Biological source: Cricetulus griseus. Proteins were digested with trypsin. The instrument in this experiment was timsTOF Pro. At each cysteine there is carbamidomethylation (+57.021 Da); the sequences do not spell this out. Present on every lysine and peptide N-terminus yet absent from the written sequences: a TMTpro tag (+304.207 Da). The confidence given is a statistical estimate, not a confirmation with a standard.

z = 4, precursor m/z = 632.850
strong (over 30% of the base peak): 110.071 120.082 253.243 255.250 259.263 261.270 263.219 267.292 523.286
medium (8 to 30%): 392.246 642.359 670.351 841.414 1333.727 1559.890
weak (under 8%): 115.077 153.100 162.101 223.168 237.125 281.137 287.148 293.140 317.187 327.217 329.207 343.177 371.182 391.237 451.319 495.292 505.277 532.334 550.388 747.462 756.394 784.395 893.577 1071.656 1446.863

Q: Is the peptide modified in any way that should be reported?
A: No modification to report.

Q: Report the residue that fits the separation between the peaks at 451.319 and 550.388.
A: Spacing 99.069 -> valine (V), residue mass 99.068.

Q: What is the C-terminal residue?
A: Lysine, written K.

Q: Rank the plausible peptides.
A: SMFNGQLLFDRPMHVK (prob. 99%)

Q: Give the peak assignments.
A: 451.319 y1 +K, 550.388 y2 +V, 1071.656 y6, 1333.727 y8 +FD, 1559.890 y10 +LL, 392.246 b1 +S, 523.286 b2 +M, 670.351 b3 +F, 784.395 b4 +N, 841.414 b5 +G, 505.277 b2-H2O, 495.292 a2, 642.359 a3, 110.071 immonium H, 120.082 immonium F

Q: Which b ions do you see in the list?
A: b1, b2, b3, b4 and b5.

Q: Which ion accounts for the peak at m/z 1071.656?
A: m/z 1071.656 represents y6, namely the last 6 residues (RPMHVK), charge 1+.

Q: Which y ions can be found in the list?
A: y1, y2, y6, y8 and y10.